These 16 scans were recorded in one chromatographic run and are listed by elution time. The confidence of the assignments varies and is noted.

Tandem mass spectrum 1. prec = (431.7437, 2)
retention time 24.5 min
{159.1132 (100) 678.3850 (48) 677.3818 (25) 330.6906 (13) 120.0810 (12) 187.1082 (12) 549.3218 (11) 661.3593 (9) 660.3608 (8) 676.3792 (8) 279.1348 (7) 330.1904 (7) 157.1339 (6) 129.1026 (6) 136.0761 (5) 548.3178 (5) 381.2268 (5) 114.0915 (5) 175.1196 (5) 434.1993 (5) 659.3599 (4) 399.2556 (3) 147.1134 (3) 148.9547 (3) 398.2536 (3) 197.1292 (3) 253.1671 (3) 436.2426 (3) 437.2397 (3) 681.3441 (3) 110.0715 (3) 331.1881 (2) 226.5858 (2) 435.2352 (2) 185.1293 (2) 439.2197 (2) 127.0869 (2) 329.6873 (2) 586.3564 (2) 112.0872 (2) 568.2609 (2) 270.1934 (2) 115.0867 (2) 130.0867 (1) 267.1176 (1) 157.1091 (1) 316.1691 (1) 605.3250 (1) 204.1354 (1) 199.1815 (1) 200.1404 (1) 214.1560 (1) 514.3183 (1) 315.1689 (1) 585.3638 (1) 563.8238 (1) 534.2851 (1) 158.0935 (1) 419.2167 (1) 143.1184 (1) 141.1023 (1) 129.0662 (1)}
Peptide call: no peptide assigned

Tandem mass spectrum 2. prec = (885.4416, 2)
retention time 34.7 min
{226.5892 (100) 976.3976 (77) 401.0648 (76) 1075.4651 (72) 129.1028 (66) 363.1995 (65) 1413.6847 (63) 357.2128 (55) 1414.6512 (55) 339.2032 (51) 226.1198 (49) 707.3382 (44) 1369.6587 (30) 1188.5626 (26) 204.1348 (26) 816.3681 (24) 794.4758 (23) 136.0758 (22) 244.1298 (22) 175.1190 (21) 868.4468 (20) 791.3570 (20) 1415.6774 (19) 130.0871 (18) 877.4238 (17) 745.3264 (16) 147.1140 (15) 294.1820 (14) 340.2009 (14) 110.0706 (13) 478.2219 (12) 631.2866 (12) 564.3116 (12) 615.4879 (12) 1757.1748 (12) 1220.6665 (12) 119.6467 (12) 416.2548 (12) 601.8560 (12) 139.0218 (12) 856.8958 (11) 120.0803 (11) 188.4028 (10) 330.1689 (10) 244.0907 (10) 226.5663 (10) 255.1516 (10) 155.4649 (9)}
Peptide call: KDLPQIVC[Carbamidomethyl]ANC[Carbamidomethyl]N[Ammonia-loss]GLGK (leaning, 65%); or KDLPQIVC[Carbamidomethyl]AN[Ammonia-loss]C[Carbamidomethyl]NGLGK (doubtful, 10%)
The peaks do not settle the modification site.
Labelled peaks, taking the likeliest candidate:
mz,ion
129.1028,y1-H2O
130.0871,y1-NH3
147.1140,y1
204.1348,y2
226.1198,b2-H2O
244.1298,b2
339.2032,b3-H2O
357.2128,b3
564.3116,b5-H2O
631.2866,y6
707.3382,y13++
745.3264,y7
794.4758,b7
816.3681,y8
976.3976,y9
1075.4651,y10
1188.5626,y11
1413.6847,y13

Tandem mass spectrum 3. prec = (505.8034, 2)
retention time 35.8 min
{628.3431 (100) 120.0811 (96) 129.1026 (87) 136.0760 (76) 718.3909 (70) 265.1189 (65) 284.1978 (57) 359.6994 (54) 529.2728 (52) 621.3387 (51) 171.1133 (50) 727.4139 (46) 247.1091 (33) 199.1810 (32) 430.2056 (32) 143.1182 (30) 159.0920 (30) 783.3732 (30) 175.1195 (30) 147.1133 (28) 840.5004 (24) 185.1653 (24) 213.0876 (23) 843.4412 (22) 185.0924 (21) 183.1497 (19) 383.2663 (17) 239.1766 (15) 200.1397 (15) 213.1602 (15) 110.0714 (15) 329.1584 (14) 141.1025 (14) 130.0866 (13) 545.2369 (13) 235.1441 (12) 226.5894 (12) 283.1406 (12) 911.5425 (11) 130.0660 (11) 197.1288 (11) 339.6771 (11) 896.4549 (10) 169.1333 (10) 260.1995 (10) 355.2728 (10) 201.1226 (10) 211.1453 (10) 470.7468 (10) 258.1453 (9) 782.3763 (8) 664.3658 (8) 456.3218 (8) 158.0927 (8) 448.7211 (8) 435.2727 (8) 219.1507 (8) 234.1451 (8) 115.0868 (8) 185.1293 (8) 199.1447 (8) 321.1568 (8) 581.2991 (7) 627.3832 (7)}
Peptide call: VALVVVTGD[Dehydrated]R (fairly confident, 85%)
Modifications: dehydration on D9
Precursor error: +0.2 ppm
Explained intensity: 30%
Labelled peaks:
mz,ion
143.1182,a2
158.0927,y1-NH3
171.1133,b2
175.1195,y1
258.1453,VTG internal
284.1978,b3
329.1584,y3
355.2728,a4
383.2663,b4
430.2056,y4
529.2728,y5
628.3431,y6
727.4139,y7
840.5004,y8

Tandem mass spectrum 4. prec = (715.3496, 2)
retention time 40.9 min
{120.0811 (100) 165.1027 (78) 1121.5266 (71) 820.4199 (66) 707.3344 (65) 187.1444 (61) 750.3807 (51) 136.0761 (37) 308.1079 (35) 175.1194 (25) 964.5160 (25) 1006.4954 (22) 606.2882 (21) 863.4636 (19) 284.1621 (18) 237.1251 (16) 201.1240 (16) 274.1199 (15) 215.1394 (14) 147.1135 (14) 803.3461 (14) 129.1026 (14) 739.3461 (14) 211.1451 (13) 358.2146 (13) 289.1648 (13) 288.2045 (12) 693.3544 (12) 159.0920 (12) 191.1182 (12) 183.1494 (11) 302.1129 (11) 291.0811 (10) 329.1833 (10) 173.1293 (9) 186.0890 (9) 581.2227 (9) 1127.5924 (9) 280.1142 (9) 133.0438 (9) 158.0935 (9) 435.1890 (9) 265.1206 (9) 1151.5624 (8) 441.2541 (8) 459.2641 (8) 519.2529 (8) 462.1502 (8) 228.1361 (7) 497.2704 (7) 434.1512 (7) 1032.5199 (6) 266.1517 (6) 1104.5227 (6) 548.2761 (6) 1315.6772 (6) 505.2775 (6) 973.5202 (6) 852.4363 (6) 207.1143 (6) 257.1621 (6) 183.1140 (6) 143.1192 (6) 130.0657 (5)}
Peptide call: no peptide assigned

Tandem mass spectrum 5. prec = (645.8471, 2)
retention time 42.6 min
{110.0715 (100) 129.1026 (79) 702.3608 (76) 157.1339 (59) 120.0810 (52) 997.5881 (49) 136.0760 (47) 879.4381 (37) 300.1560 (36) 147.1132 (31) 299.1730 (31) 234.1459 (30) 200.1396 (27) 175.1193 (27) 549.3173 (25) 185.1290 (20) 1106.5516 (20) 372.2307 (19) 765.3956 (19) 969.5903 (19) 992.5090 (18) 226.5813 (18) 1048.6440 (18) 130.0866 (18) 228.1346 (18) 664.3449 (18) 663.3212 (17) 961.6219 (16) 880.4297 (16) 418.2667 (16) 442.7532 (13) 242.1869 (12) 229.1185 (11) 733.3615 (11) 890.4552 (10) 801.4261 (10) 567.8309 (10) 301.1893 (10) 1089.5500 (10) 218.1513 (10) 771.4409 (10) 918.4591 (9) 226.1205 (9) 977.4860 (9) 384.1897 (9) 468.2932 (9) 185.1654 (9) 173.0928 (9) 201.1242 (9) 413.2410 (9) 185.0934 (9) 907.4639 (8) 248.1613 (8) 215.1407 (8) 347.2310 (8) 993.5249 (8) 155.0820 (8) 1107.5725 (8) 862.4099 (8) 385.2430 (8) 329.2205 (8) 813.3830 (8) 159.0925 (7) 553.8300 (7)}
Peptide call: AINLNTN[Deamidated]NFIR (confident, 98%)
Modifications: deamidation on N7
Precursor error: +5.3 ppm
Explained intensity: 27%
Labelled peaks:
mz,ion
120.0810,imm. F
157.1339,a2
175.1193,y1
185.1290,b2
299.1730,b3
549.3173,y4
664.3449,y5
765.3956,y6
862.4099,y7-NH3
879.4381,y7
992.5090,y8
1089.5500,y9-NH3
1106.5516,y9

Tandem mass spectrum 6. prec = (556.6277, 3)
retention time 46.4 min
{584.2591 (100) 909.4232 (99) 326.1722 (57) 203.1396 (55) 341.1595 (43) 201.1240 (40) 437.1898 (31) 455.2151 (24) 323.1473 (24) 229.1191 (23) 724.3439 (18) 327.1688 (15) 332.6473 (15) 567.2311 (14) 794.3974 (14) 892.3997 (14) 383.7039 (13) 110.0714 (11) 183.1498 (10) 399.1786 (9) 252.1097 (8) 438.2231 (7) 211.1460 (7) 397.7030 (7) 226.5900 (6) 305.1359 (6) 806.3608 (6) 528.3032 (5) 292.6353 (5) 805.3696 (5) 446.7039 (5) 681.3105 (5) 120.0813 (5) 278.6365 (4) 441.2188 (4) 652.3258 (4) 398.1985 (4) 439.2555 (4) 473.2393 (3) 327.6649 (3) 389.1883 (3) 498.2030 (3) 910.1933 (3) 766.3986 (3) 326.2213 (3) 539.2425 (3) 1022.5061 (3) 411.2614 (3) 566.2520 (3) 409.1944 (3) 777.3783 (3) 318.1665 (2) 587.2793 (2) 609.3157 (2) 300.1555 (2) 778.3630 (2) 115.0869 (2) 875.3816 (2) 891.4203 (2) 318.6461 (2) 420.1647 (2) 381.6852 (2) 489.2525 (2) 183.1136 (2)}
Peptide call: no peptide assigned

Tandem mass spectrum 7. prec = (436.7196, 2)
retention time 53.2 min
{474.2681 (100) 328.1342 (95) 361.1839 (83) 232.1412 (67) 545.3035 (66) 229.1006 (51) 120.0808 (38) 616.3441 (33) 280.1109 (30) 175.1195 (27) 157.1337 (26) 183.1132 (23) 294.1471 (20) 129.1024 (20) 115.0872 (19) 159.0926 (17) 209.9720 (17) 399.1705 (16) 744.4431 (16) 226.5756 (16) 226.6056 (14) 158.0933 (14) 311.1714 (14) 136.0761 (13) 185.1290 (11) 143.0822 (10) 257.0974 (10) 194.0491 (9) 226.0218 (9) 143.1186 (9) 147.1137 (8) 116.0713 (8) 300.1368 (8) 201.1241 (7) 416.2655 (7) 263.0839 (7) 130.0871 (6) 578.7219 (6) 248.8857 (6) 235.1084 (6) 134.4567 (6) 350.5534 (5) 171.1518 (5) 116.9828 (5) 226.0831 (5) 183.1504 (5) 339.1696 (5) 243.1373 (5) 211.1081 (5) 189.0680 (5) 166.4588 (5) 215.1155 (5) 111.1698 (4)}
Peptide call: C[Pyro-carbamidomethyl]LAAIEGR (leaning, 75%)
Labelled peaks:
mz,ion
115.0872,AA-CO internal
143.0822,AA internal
157.1337,LA-CO internal
158.0933,y1-NH3
175.1195,y1
185.1290,LA internal
215.1155,y2-NH3
229.1006,a2
232.1412,y2
257.0974,b2
300.1368,a3
328.1342,b3
361.1839,y3
399.1705,b4
474.2681,y4
545.3035,y5
616.3441,y6

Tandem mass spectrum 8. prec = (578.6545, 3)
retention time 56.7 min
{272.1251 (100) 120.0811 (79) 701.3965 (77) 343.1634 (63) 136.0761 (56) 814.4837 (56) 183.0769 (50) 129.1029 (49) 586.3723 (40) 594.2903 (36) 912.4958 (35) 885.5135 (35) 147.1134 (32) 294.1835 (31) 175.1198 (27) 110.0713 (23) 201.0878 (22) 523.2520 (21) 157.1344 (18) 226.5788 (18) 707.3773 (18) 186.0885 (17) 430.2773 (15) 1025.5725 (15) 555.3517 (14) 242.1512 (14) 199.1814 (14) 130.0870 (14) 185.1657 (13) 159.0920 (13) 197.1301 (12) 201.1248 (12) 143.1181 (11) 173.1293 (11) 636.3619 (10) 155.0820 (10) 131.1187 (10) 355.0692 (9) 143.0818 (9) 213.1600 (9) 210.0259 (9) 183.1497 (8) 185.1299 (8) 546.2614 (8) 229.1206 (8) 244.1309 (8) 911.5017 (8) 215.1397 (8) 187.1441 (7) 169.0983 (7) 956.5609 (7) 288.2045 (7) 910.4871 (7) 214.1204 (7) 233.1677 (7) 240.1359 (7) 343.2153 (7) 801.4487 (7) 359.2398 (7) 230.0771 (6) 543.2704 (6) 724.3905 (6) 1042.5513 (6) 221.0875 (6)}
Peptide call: KILEAPMEIIAGGDFK as its M+2 isotope (fairly confident, 90%)
Modifications: none
Explained intensity: 29%
Labelled peaks:
mz,ion
120.0811,imm. F
129.1029,y1-H2O
130.0870,y1-NH3
147.1134,y1
186.0885,AGG internal
230.0771,GGD internal
242.1512,IAG internal
294.1835,y2
523.2520,y5
555.3517,b5
594.2903,y6
707.3773,y7
912.4958,b8
1025.5725,b9

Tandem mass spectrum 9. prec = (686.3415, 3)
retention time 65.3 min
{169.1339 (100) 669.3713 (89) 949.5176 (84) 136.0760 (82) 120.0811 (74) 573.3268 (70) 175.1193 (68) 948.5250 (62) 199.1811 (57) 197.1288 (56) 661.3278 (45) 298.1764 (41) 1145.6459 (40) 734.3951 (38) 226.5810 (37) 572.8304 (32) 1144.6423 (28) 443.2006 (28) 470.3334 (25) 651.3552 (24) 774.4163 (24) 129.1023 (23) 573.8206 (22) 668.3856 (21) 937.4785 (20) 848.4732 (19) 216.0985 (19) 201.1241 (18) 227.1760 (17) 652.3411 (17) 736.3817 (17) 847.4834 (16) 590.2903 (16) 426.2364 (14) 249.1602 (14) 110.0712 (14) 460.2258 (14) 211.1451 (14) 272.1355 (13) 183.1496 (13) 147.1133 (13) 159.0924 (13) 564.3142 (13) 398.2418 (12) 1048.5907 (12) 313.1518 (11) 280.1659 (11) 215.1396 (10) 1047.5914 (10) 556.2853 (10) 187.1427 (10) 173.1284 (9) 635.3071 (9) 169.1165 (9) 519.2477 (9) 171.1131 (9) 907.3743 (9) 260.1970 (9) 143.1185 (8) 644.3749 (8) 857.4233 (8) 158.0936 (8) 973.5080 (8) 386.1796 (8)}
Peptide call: FSVDSAGNEVLYIAANTER as its M+1 isotope (fairly confident, 90%)
Modifications: none
Explained intensity: 22%
Labelled peaks:
mz,ion
120.0811,imm. F
136.0760,imm. Y
158.0936,y1-NH3
175.1193,y1
216.0985,SAG internal
519.2477,y4
590.2903,y5
661.3278,y6
774.4163,y7
907.3743,b9
937.4785,y8

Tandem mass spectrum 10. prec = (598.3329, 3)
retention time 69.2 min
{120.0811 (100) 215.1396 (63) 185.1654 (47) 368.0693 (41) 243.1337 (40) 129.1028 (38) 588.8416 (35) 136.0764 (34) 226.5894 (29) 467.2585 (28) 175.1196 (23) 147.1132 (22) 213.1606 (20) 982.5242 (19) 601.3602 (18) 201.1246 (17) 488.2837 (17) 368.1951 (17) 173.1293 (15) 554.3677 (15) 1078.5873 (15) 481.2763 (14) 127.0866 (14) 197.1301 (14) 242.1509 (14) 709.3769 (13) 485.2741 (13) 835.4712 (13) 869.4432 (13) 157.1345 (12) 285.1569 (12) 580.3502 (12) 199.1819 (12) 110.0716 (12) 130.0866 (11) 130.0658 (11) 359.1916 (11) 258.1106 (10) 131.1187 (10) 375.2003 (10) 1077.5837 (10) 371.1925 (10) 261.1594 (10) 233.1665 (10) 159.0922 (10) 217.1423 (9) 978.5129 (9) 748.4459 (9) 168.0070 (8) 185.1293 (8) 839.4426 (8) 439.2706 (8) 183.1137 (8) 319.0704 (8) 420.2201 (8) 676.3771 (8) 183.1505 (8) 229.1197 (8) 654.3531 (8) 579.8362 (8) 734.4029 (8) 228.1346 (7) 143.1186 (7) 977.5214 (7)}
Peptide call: LNASQSLELSFIIAER as its M+2 isotope (confident, 98%)
Modifications: none
Explained intensity: 23%
Labelled peaks:
mz,ion
120.0811,imm. F
175.1196,y1
228.1346,b2
368.1951,b4-H2O
375.2003,y3
488.2837,y4
601.3602,y5
748.4459,y6
835.4712,y7
839.4426,y15++
1077.5837,y9
1078.5873,y9 M+1

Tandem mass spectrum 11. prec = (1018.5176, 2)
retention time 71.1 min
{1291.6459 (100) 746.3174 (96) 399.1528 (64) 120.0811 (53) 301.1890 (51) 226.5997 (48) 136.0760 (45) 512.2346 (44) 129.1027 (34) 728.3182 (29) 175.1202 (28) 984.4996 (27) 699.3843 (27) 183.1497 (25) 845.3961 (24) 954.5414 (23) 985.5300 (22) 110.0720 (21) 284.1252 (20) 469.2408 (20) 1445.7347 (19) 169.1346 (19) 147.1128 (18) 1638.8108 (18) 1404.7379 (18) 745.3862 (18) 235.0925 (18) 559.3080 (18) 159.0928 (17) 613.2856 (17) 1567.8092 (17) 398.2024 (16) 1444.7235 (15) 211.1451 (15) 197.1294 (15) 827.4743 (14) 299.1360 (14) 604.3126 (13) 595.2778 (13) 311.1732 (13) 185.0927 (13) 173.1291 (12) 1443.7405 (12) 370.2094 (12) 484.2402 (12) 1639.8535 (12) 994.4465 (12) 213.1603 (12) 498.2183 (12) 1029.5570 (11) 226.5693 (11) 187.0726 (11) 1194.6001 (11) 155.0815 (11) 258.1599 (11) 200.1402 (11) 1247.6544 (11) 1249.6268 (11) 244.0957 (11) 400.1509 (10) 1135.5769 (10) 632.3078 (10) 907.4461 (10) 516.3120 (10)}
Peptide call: SPNVAYLPGGQSMLFALN[Deamidated]R (tentative, 60%); or SPNVAYLPGGQ[Deamidated]SMLFALNR (doubtful, 25%)
The peaks do not settle the modification site.
Labelled peaks, taking the likeliest candidate:
mz,ion
120.0811,imm. F
136.0760,imm. Y
175.1202,y1
185.0927,b2
299.1360,b3
311.1732,PNV internal
370.2094,a4
398.2024,b4
469.2408,b5
604.3126,y5-NH3
632.3078,b6
745.3862,b7
1194.6001,y11
1291.6459,y12
1404.7379,y13
1567.8092,y14
1638.8108,y15

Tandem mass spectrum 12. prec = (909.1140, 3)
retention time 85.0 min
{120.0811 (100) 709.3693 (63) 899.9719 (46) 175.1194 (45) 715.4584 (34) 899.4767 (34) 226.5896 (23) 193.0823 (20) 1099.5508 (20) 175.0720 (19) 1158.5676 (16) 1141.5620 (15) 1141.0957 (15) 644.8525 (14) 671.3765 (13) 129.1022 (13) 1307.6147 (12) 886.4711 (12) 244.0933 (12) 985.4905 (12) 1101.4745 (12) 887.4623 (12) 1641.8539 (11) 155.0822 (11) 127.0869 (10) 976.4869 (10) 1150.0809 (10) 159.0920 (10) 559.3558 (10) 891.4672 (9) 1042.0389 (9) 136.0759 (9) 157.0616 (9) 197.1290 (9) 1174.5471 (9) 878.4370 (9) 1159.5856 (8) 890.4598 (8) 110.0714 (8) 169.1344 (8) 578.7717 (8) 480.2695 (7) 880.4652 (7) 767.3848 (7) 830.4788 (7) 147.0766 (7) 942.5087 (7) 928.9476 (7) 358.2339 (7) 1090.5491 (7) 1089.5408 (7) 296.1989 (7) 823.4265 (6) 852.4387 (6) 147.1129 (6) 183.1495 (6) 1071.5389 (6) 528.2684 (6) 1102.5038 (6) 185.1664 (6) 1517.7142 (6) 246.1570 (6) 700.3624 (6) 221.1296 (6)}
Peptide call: GPLNN[Deamidated]WATHLSDPLHTTIIDTFSSS (tentative, 45%); or GPLN[Deamidated]NWATHLSDPLHTTIIDTFSSS (tentative, 45%)
The peaks do not settle the modification site.
Labelled peaks, taking the likeliest candidate:
mz,ion
110.0714,imm. H
120.0811,imm. F
127.0869,a2
155.0822,b2
159.0920,imm. W
175.0720,y2-H2O
193.0823,y2
767.3848,y14++
878.4370,b16++
928.9476,b17++
976.4869,b18-H2O++
985.4905,b18++
1042.0389,b19++
1071.5389,y10
1090.5491,b20-H2O++
1099.5508,b20++
1141.5620,b21-NH3++
1150.0809,b21++
1174.5471,b11-H2O
1307.6147,b12
1517.7142,b14

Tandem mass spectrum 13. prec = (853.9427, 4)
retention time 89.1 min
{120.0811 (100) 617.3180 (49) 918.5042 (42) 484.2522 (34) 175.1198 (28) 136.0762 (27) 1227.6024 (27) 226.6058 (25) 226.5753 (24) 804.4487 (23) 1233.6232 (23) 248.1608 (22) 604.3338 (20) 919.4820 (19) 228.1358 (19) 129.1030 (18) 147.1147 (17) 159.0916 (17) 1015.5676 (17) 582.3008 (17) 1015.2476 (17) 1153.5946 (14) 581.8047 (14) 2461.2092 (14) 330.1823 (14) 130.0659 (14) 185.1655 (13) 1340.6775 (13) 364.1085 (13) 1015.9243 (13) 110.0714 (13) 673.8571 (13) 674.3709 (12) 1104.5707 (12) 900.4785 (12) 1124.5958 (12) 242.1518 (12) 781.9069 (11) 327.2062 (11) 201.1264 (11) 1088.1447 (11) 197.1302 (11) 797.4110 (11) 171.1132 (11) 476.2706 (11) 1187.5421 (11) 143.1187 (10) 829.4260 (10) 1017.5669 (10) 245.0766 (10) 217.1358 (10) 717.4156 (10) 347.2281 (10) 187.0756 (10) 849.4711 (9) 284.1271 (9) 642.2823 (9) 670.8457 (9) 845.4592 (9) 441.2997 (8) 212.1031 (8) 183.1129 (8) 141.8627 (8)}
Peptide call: LGLAEHIQDANAIFSLVLDEEDVNSIQEVTK as its M+2 isotope (fairly confident, 90%)
Modifications: none
Explained intensity: 46%
Labelled peaks:
mz,ion
110.0714,imm. H
120.0811,imm. F
129.1030,y1-H2O
143.1187,a2
147.1147,y1
171.1132,b2
242.1518,IQ internal
245.0766,DE internal
248.1608,y2
347.2281,y3
476.2706,y4
581.8047,b11++
582.3008,b11++ M+1
604.3338,y5
617.3180,b12++
673.8571,b13++
717.4156,y6
781.9069,b15-H2O++
804.4487,y7
845.4592,b8-NH3
900.4785,y8-H2O
918.5042,y8
1017.5669,y9
1233.6232,b12

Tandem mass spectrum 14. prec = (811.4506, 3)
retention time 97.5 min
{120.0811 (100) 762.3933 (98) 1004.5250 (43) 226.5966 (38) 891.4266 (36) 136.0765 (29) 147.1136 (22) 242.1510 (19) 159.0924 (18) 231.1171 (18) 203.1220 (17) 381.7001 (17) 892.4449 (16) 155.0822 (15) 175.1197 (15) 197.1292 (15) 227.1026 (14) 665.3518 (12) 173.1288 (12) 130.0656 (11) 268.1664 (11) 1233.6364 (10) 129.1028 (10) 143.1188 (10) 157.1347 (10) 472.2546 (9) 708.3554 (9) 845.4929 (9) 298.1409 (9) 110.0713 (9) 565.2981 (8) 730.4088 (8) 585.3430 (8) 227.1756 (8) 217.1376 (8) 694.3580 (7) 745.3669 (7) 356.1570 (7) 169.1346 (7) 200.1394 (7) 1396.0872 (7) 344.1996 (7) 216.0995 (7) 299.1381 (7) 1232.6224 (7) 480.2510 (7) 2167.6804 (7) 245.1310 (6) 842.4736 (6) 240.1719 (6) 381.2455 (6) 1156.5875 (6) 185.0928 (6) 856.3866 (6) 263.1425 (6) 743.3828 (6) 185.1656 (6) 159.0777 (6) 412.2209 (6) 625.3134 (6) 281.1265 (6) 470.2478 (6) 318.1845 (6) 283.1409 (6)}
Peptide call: MVLQILFLGPSNLLEPNASFAR as its M+2 isotope (fairly confident, 90%); or MVLQILFLGPSN[Deamidated]LLEPNASFAR as its M+1 isotope (doubtful, 10%)
The 1 Da shift has two readings: isotope or deamidation.
Modifications: none
Explained intensity: 56%
Labelled peaks, taking the likeliest candidate:
mz,ion
120.0811,imm. F
155.0822,GP internal
159.0777,AS internal
175.1197,y1
185.0928,PS internal
203.1220,a2
227.1026,EP internal
227.1756,IL internal
231.1171,b2
242.1510,LQ internal
268.1664,LGP internal
283.1409,PNA internal
344.1996,b3
356.1570,GPSN internal
381.7001,y7++
412.2209,PSNL internal
472.2546,b4
480.2510,y4
585.3430,b5
708.3554,y13++
745.3669,y7-NH3
762.3933,y7
845.4929,b7
891.4266,y8
1004.5250,y9

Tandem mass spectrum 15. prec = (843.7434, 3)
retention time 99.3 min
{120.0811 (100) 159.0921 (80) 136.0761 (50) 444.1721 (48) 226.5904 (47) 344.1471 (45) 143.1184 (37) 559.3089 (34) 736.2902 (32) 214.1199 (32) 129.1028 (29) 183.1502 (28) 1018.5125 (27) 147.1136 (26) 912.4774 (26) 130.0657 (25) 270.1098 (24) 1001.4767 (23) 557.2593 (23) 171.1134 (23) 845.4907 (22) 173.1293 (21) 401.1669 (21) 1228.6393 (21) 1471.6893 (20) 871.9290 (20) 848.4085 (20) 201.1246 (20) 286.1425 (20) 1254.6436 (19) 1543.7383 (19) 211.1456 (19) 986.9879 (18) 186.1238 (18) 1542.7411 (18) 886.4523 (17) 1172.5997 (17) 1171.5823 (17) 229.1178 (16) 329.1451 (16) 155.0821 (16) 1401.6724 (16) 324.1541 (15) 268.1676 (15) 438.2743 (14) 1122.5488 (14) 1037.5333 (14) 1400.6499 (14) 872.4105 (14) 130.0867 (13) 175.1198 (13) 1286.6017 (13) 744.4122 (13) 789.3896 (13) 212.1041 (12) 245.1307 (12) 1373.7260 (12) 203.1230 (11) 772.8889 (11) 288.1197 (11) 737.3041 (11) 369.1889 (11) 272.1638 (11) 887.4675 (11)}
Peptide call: [Carbamyl]-GIDDIMVSLAANDGIDWFDYKK (leaning, 80%)
Labelled peaks:
mz,ion
120.0811,imm. F
129.1028,y1-H2O
130.0867,y1-NH3
136.0761,imm. Y
143.1184,GI-CO internal
147.1136,y1
159.0921,imm. W
171.1134,GI internal
173.1293,SL-CO internal
186.1238,a2
201.1246,SL internal
214.1199,b2
229.1178,ID internal
245.1307,IM internal
272.1638,SLA internal
286.1425,DGI internal
329.1451,b3
344.1471,IDD internal
401.1669,DGID internal
438.2743,y3
444.1721,b4
557.2593,b5
871.9290,y15++
886.4523,y6
986.9879,y17++
1001.4767,y7
1171.5823,y9
1286.6017,y10
1400.6499,y11
1471.6893,y12
1542.7411,y13
1543.7383,y13 M+1

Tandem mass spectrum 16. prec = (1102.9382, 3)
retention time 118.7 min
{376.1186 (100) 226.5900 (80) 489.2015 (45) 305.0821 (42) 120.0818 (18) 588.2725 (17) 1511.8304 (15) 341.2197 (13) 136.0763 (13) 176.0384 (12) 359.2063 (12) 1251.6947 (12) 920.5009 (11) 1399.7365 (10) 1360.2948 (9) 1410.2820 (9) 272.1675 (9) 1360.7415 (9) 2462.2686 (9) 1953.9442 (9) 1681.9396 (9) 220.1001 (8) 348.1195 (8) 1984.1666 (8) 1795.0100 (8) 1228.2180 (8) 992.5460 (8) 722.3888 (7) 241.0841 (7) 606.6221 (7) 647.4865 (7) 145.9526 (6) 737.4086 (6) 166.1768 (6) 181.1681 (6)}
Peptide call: [Formyl]-M[Oxidation]EALVYTFLLVSTLGIIFFAIFFREPPK (tentative, 40%)
Labelled peaks:
mz,ion
120.0818,imm. F
136.0763,imm. Y
176.0384,b1
241.0841,b2-CH4SO
305.0821,b2
341.2197,y3
348.1195,a3
376.1186,b3
489.2015,b4
588.2725,b5
920.5009,y7
1228.2180,y21++
1251.6947,y10
1410.2820,b24-H2O++
1511.8304,y12
1681.9396,y14

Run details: Source species: Arabidopsis thaliana. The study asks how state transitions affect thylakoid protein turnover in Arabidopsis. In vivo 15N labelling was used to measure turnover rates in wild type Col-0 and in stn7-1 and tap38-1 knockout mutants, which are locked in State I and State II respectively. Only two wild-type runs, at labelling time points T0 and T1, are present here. Thylakoid proteins reduced (TCEP), alkylated (iodoacetamide), trypsin in-solution digest, C18 desalting; nano-LC (Ultimate 3000, PepMap C18) on Orbitrap Exploris 240 with a long acetonitrile gradient; 15N metabolic labelling for turnover. Recorded for this sample: strain: Col-0; genotype: wild type; treatment: 15N metabolic labelling. Protease for the digest: trypsin. The spectra come from Orbitrap Exploris 240, and fragmentation was by HCD.